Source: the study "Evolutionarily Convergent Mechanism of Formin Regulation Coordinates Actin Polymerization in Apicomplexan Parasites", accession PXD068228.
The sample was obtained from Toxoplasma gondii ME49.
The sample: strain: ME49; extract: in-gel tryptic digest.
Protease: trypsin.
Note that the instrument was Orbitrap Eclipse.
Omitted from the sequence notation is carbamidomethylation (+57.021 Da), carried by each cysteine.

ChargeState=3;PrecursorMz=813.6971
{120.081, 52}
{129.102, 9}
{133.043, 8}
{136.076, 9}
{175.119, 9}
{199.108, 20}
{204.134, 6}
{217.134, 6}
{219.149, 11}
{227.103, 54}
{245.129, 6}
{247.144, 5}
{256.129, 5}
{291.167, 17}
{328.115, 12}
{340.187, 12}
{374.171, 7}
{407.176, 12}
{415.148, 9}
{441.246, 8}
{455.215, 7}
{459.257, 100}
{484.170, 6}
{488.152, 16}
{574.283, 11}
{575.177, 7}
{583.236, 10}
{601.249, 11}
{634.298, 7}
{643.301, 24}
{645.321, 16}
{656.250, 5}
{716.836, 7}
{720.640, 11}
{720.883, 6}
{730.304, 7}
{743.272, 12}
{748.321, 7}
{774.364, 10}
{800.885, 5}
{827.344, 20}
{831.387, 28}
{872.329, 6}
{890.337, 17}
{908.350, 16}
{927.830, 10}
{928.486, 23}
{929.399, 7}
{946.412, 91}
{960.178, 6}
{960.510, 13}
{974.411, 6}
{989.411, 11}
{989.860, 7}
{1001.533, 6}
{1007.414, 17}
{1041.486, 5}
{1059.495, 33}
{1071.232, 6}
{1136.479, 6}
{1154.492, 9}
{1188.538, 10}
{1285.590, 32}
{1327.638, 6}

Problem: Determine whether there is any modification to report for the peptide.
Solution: The answer is no.

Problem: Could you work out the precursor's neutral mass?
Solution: Using (m/z − 1.00728) × 3, the mass is 2438.069 Da.

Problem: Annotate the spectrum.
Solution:
y2: 204.134
y3: 291.167
y5: 459.257
y6: 574.283
y7: 645.321
y8: 774.364
y9: 831.387
y10: 946.412
y11: 1059.495
y12: 1188.538
y13: 1285.590
y13(2+): 643.301
y14(2+): 716.836
b2: 247.144
b3: 407.176
b8: 908.350
b9: 1007.414
b10: 1154.492
y1-18: 129.102
y5-18: 441.246
y11-18: 1041.486
y13-18(2+): 634.298
y16-18(2+): 800.885
b5-18: 601.249
b8-18: 890.337
b9-18: 989.411
b10-18: 1136.479
a2: 219.149
int(PE-28): 199.108
int(FP-28): 217.134
int(PE): 227.103
int(FP): 245.129
int(PAS): 256.129
int(PDD): 328.115
int(PEI): 340.187
int(FPE): 374.171
int(PDDS): 415.148
int(PEID): 455.215
Imm-F: 120.081
Imm-C(cam): 133.043

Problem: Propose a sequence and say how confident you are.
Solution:
1. FVCPDDSSVFPEIDGEADPASGK | confident

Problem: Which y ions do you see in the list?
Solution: y2, y3, y5, y6, y7, y8, y9, y10, y11, y12, y13 and y14.

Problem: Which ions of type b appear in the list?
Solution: b2, b3, b8, b9 and b10.